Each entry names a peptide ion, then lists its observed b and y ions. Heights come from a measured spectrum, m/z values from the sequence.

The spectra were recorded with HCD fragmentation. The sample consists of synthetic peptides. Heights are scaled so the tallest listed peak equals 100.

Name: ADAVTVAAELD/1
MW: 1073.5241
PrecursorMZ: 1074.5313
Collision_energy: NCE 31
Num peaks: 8
247.129 22 y(2)
258.108 100 b(3)
357.177 76 b(4)
458.225 92 b(5)
557.293 57 b(6)
628.330 57 b(7)
699.367 32 b(8)
828.410 24 b(9)

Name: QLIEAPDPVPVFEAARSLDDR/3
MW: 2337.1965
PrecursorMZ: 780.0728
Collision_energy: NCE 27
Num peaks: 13
175.119 11 y(1)
242.150 23 b(2)
290.146 25 y(2)
355.234 13 b(3)
484.277 7 b(4)
555.314 5 b(5)
688.352 9 y(12)++
786.412 97 y(14)++
843.926 5 y(15)++
892.452 100 y(16)++
927.971 27 y(17)++
992.492 29 y(18)++
1049.034 29 y(19)++

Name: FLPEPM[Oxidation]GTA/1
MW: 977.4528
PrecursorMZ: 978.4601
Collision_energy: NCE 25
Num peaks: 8
487.255 1 b(4)
492.212 89 y(5)
621.255 1 y(6)
718.308 100 y(7)
731.343 1 b(6)
788.365 2 b(7)
831.392 2 y(8)
889.412 5 b(8)

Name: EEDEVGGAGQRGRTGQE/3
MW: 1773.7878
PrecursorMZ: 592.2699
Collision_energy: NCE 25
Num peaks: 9
259.092 5 b(2)
494.750 4 y(9)++
503.162 2 b(4)
530.268 2 y(10)++
558.779 10 y(11)++
587.290 100 y(12)++
636.824 27 y(13)++
701.345 5 y(14)++
758.859 15 y(15)++